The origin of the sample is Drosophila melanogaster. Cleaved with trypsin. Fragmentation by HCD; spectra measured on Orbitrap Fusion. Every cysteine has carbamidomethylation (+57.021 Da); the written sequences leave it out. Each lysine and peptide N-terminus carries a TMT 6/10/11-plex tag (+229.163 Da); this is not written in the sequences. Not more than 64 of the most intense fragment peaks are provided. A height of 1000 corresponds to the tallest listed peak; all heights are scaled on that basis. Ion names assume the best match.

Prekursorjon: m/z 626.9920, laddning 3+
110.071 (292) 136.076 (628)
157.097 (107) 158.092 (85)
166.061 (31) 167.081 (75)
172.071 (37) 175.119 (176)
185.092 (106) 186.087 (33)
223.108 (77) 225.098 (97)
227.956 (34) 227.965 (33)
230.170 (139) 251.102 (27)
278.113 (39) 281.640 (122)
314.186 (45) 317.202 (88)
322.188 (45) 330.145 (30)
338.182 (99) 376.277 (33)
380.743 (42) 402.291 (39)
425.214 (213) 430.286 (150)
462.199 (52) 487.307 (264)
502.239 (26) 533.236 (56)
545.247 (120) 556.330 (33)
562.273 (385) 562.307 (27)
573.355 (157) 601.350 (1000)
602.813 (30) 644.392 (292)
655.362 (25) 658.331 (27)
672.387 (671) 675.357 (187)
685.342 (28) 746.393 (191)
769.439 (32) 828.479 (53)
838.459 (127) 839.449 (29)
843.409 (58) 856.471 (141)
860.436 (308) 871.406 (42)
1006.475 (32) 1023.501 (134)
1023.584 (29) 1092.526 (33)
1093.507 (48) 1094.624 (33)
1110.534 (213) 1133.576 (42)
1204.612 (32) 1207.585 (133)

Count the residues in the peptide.
Length: 15 residues.

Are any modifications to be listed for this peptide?
The answer is no.

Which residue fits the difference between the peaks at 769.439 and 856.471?
Peak-to-peak difference 87.032; matches serine (S), residue mass 87.032.

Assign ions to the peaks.
y1 +R at 175.119 | y2 +Y at 338.182 | y3 +S at 425.214 | y4 +H at 562.273 | y4²⁺ at 281.640 | y5 +I at 675.357 | y6 +A at 746.393 | y7 +N at 860.436 | y8 +Y at 1023.501 | y9 +S at 1110.534 | y10 +P at 1207.585 | b1 +S at 317.202 | b2 +L at 430.286 | b3 +G at 487.307 | b4 +N at 601.350 | b5 +A at 672.387 | b6 +P at 769.439 | b7 +S at 856.471 | b9 +YN at 1133.576 | b10 +A at 1204.612 | y1-NH3 at 158.092 | y4-NH3 at 545.247 | y5-NH3 at 658.331 | y7-NH3 at 843.409 | y8-NH3 at 1006.475 | y9-H2O at 1092.526 | y9-NH3 at 1093.507 | b5-NH3 at 655.362 | b7-H2O at 838.459 | b7-NH3 at 839.449 | a2 at 402.291 | a4 at 573.355 | a5 at 644.392 | a7 at 828.479 | int(PS-CO) at 157.097 | int(PS-H2O) at 167.081 | int(GN) at 172.071 | int(PS) at 185.092 | int(NA) at 186.087 | int(SY-CO) at 223.108 | int(HS) at 225.098 | int(SY) at 251.102 | int(YN) at 278.113 | int(AIH) at 322.188 | int(PSYN) at 462.199 | int(PSYNA) at 533.236 | imm H at 110.071 | imm Y at 136.076 | tag ion at 230.170

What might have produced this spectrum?
SLGNAPSYNAIHSYR
Match confidence: near certain
Close rivals: none

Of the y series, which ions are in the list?
y1, y2, y3, y4, y5, y6, y7, y8, y9 and y10.

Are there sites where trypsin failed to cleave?
Count: 0.